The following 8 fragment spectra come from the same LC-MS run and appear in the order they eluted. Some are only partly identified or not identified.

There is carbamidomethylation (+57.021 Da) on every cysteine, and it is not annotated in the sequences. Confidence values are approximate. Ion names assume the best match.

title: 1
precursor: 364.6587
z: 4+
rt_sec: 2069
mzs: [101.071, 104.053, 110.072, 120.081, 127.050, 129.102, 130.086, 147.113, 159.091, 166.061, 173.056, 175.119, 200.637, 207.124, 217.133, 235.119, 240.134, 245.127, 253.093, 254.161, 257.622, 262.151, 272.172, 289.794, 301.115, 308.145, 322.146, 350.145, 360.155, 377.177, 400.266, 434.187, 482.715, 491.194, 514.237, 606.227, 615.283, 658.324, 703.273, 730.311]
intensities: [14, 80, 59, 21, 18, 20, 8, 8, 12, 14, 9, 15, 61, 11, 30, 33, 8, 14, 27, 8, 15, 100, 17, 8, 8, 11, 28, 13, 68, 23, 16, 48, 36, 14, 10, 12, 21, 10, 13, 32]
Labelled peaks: 175.119 -> y1 +R; 262.151 -> y2 +S; 377.177 -> y3 +D; 514.237 -> y4 +H; 257.622 -> y4²⁺; 615.283 -> y5 +T; 308.145 -> y5²⁺; 730.311 -> y6 +D; 434.187 -> y7²⁺ +H; 289.794 -> y7³⁺; 482.715 -> y8²⁺ +P; 322.146 -> y8³⁺; 491.194 -> b4; 360.155 -> b9³⁺; 245.127 -> y2-NH3; 207.124 -> int. PH-CO; 235.119 -> int. PH; 253.093 -> int. HD; 350.145 -> int. DPH; 104.053 -> immonium M; 110.072 -> immonium H; 120.081 -> immonium F
Putative peptide: MPFDPHDTHDSR via the M+1 peak (0.99)
Share of listed intensity explained: 71%

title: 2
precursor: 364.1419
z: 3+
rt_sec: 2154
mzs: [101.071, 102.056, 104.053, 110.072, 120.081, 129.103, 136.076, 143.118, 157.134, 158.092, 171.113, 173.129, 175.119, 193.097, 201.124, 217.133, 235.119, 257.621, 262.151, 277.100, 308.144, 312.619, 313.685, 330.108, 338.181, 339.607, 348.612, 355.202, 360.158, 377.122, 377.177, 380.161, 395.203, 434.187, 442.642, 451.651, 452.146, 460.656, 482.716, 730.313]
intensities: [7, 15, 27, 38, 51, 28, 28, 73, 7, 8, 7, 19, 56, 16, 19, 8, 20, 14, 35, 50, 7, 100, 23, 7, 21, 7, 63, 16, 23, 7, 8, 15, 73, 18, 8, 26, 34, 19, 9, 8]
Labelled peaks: 175.119 -> y1 +R; 338.181 -> y2 +Y; 395.203 -> y3 +G; 460.656 -> y7²⁺; 171.113 -> b2 +GL; 452.146 -> b4 +QD[Cation:Ca]; 158.092 -> y1-NH3; 451.651 -> y7-H2O²⁺; 143.118 -> a2; 101.071 -> immonium Q; 102.056 -> immonium E; 136.076 -> immonium Y
Putative peptide: GLQDEDGYR plus a calcium ion in place of two protons (+37.947 Da), site not determined (0.90)

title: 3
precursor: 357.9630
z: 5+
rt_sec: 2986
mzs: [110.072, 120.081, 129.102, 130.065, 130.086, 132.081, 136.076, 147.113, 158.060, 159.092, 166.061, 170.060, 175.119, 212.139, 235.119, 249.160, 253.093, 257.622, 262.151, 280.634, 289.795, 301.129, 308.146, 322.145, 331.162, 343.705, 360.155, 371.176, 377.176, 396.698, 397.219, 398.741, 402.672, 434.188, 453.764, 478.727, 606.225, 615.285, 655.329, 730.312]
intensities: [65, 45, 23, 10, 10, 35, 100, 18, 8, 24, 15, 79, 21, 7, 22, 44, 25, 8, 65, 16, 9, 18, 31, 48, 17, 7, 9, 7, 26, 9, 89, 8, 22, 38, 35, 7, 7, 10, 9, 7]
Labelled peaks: 175.119 -> y1 +R; 262.151 -> y2 +S; 377.176 -> y3 +D; 257.622 -> y4²⁺ +H; 615.285 -> y5 +T; 308.146 -> y5²⁺; 730.312 -> y6 +D; 434.188 -> y7²⁺ +H; 289.795 -> y7³⁺; 322.145 -> y8³⁺ +P; 360.155 -> y3-NH3; 402.672 -> b6-NH3²⁺; 235.119 -> int. PH; 253.093 -> int. HD; 110.072 -> immonium H; 120.081 -> immonium F; 159.092 -> immonium W
Putative peptide: WKM[Oxidation]PFDPHDTHDSR via the M+1 peak (0.75); or WKMP[Oxidation]FDPHDTHDSR via the M+1 peak (0.10); or WKMPFDP[Oxidation]HDTHDSR via the M+1 peak (0.10)

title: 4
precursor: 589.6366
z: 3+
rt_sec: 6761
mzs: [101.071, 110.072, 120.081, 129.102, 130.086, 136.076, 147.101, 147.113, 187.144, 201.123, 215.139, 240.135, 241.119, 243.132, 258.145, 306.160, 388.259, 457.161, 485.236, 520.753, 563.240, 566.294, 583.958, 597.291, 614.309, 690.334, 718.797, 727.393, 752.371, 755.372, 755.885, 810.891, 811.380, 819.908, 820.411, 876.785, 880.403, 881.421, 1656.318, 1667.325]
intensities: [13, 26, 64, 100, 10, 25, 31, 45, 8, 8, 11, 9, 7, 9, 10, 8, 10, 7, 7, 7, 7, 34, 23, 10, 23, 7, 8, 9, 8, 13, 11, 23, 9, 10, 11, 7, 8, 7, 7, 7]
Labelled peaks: 147.113 -> y1 +K; 388.259 -> y3 +LQ; 485.236 -> y8²⁺; 520.753 -> y9²⁺ +A; 755.372 -> y13²⁺; 819.908 -> y14²⁺ +E; 258.145 -> b2 +KE; 614.309 -> b5 +LEN; 727.393 -> b6 +L; 690.334 -> b12²⁺; 810.891 -> b14²⁺ +LQ; 129.102 -> y1-H2O; 130.086 -> y1-NH3; 881.421 -> y7-NH3; 811.380 -> y14-NH3²⁺; 240.135 -> b2-H2O; 241.119 -> b2-NH3; 597.291 -> b5-NH3; 583.958 -> precursor-NH3³⁺; 101.071 -> immonium Q; 820.411 -> y14²⁺ iso1
Putative peptide: KELENLAAMDLELQK plus a sodium ion in place of a proton (+21.982 Da), site not determined (0.90)

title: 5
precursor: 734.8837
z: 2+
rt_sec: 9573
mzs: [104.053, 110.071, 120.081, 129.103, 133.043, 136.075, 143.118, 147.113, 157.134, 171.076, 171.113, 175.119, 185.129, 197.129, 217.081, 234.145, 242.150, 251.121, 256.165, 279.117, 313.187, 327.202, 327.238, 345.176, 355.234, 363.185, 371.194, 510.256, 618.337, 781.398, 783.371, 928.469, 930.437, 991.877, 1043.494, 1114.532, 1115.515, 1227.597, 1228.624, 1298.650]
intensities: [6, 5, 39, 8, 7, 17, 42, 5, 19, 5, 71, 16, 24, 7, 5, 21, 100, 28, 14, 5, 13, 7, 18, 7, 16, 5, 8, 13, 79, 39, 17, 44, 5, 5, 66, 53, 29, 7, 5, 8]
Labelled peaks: 175.119 -> y1 +R; 618.337 -> y6; 781.398 -> y7 +Y; 928.469 -> y8 +F; 1043.494 -> y9 +D; 1114.532 -> y10 +A; 1298.650 -> y12 +AL; 171.113 -> b2 +AV; 242.150 -> b3 +A; 355.234 -> b4 +L; 143.118 -> a2; 327.238 -> a4; 157.134 -> int. AL-CO; 185.129 -> int. AL; 256.165 -> int. ALA; 371.194 -> int. ALAD; 120.081 -> immonium F; 136.075 -> immonium Y
Putative peptide: AVALADFYPFGAAR (0.99)
Precursor error: +1.2 ppm
Share of listed intensity explained: 76%
Species: Macaca mulatta

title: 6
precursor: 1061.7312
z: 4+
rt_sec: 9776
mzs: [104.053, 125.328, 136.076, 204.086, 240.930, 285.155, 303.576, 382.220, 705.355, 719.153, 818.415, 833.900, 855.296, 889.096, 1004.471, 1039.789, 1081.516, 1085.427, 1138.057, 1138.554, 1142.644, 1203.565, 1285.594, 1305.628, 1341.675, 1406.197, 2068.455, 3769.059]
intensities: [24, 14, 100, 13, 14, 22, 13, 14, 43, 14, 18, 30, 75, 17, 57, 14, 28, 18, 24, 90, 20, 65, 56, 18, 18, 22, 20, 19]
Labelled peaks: 855.296 -> y7; 818.415 -> b7; 1004.471 -> b17²⁺; 1081.516 -> b19²⁺ +PG; 1138.057 -> b20²⁺ +I; 1203.565 -> b21²⁺ +M; 1341.675 -> b23²⁺ +YL; 104.053 -> immonium M; 136.076 -> immonium Y; 1138.554 -> b20²⁺ iso1
Putative peptide: TNTFRPTMPEEVTRPSYPGIMYLQSDFDLGCTCDDK via the M+2 peak (0.60)

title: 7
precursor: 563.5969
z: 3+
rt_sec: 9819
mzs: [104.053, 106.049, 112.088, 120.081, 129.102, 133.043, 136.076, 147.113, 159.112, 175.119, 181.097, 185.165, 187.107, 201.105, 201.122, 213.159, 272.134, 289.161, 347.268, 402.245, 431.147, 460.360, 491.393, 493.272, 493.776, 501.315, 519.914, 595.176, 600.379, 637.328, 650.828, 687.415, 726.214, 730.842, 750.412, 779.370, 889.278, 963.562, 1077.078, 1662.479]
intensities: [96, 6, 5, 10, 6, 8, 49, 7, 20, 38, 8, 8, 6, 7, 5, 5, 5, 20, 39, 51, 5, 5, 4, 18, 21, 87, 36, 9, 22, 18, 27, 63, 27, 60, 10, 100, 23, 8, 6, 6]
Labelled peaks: 175.119 -> y1 +R; 289.161 -> y2 +N; 402.245 -> y3 +L; 501.315 -> y4 +V; 600.379 -> y5 +V; 687.415 -> y6 +S; 963.562 -> y8 +YL; 650.828 -> y11²⁺ +AE[Cation:Na]D; 730.842 -> y12²⁺ +C; 779.370 -> y13²⁺ +P; 519.914 -> y13³⁺; 726.214 -> b6; 889.278 -> b7 +Y; 272.134 -> y2-NH3; 201.105 -> a2; 159.112 -> int. SV-CO; 185.165 -> int. VL-CO; 187.107 -> int. SV; 201.122 -> int. LS; 213.159 -> int. VL; 595.176 -> int. PCAE[Cation:Na]D; 104.053 -> immonium M; 112.088 -> immonium R-NH3; 133.043 -> immonium C(cam); 136.076 -> immonium Y
Putative peptide: MPCAEDYLSVVLNR with a sodium ion in place of a proton (+21.982 Da) (unlocalised) (0.90)

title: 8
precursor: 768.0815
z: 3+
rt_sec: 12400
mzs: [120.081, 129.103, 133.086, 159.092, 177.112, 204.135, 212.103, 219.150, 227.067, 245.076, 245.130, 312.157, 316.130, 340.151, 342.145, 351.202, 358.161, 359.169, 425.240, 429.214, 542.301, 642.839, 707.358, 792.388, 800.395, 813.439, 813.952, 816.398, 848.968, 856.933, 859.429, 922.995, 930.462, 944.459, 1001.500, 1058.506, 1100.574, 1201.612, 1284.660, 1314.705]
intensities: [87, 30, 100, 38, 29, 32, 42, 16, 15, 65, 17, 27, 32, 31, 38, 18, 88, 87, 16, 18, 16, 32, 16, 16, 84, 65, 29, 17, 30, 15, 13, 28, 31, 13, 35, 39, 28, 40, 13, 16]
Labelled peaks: 859.429 -> y7; 930.462 -> y8 +A; 1001.500 -> y9 +A; 1100.574 -> y10 +V; 1201.612 -> y11 +T; 1314.705 -> y12 +L; 813.439 -> y15²⁺ +PTL; 848.968 -> y16²⁺ +A; 212.103 -> b2 +NP; 359.169 -> b3 +F; 129.103 -> y1-H2O; 342.145 -> b3-NH3; 340.151 -> int. EEV-H2O; 358.161 -> int. EEV; 120.081 -> immonium F
Putative peptide: NPFVFAPTLLTVAAHFEEVAK via the M+1 peak (0.99)
Share of listed intensity explained: 47%

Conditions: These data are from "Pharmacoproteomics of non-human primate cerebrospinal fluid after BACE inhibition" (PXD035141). The sample was prepared from Macaca mulatta. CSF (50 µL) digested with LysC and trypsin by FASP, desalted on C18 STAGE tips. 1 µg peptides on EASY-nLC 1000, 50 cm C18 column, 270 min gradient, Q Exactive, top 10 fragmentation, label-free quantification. The sample: material: cerebrospinal fluid. Cleavage enzyme: trypsin. Data were collected with HCD fragmentation on Q Exactive.